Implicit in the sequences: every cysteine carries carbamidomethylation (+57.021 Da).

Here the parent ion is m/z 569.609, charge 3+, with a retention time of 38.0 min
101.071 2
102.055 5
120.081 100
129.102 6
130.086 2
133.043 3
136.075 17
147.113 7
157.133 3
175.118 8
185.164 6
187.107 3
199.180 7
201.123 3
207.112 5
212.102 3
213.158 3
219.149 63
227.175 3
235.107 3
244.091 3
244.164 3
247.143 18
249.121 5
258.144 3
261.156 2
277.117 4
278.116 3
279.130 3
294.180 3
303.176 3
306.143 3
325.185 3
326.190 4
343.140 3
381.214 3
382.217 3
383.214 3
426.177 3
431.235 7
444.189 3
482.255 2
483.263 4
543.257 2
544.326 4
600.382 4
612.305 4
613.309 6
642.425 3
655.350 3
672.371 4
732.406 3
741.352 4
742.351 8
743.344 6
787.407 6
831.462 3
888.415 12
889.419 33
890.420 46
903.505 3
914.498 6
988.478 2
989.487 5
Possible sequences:
- PGGMTVETFDQLQQR [0.98]
Mods: none
Formula: C72H115N21O25S
Matched intensity: 30%
Bonds covered: 9 of 14
Protein: Large ribosomal subunit protein uL13c (RPL13, Q9SYL9)
Taxon: Arabidopsis thaliana
Neutral mass: 1705.805 Da
Ion assignments: 120.081 imm(F), 175.118 y1, 431.235 y3, 787.407 y6, 102.055 imm(E), 672.371 y5, 303.176 y2, 426.177 b5-H2O, 212.102 b3, 444.189 b5, 655.350 y5-NH3, 343.140 b4, 543.257 b6, 101.071 imm(Q)

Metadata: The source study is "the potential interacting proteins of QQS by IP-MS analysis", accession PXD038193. Biological source: Arabidopsis thaliana. The study looks for proteins that interact with QQS in Arabidopsis anthers at flower stages 12-15. Anthers from plants overexpressing tagged QQS (35S:QQS-Flag or 35S:QQS-GFP) and from wild type were immunoprecipitated with anti-FLAG or anti-GFP and analysed by MS. Wild type serves as the background control for each tag. Experimental condition: material: anthers; time: flower stage 12-15; genotype: QQS overexpression (35S:QQS-GFP); extract: anti-GFP immunoprecipitation. enzyme=trypsin. MS instrument: LTQ | fragmentation: HCD.